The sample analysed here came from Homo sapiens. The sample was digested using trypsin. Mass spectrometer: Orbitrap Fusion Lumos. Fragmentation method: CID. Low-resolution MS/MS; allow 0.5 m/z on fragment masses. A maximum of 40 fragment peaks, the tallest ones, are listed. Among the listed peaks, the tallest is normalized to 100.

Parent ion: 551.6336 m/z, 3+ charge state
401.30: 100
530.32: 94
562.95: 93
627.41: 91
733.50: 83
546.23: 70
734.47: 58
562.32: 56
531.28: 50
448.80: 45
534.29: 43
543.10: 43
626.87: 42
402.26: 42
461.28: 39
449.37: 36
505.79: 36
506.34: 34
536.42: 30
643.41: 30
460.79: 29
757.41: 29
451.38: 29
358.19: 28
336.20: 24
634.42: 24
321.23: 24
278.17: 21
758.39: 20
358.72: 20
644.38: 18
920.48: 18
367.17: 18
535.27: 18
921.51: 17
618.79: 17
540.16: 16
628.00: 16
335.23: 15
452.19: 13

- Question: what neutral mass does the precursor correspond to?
  A neutral mass of 1651.879 Da follows from (m/z − 1.00728) × 3.

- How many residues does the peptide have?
  The peptide is 11 residues long.

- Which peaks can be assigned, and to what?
  m/z 401.30: y3
m/z 448.80: b5++
m/z 460.79: y7++
m/z 505.79: b6++
m/z 530.32: y4
m/z 562.32: b7++
m/z 626.87: b8++
m/z 634.42: b3
m/z 643.41: y5
m/z 733.50: b4
m/z 757.41: y6
m/z 920.48: y7

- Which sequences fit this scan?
  [TMTpro]-EVTVYNLEPER
Confidence: 0.99